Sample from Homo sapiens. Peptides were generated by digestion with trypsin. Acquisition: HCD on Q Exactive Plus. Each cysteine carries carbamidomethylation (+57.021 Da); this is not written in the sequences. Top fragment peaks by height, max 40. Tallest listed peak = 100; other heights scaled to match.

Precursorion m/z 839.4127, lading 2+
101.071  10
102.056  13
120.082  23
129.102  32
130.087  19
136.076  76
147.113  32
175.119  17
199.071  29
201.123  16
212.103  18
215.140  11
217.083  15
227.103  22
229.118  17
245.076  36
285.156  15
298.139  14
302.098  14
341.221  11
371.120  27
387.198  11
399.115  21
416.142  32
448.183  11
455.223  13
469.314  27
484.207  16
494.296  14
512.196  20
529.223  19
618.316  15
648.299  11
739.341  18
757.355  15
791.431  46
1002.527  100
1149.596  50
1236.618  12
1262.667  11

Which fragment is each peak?
147.113  y1
494.296  y4
791.431  y7
1002.527  y9
1149.596  y10
1262.667  y11
245.076  b2
302.098  b3
416.142  b4
529.223  b5
129.102  y1-H2O
130.087  y1-NH3
399.115  b4-NH3
512.196  b5-NH3
217.083  a2
212.103  internal PN
227.103  internal PE
285.156  internal GNI
298.139  internal PEA
102.056  immonium E
120.082  immonium F

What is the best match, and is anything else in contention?
- N[Deamidated]EGNIFPNPEATFVK | 95%

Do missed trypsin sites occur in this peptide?
No.

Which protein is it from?
FACT complex subunit SPT16 (SUPT16H, Q9Y5B9), residues 582 to 596.